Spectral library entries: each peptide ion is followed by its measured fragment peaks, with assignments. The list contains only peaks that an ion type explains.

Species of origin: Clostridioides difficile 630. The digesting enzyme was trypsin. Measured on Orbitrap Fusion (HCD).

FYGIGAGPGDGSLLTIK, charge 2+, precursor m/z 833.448
147.112 220 y1
228.134 259 int. GIG
260.196 175 y2
283.144 895 a2
311.139 463 b2
327.130 188 int. GPGD
361.244 200 y3
368.161 999 b3
474.327 127 y4
731.467 311 y7
903.507 147 y9
1000.570 357 y10
1057.587 462 y11
1185.645 393 y13
Match probability: 99%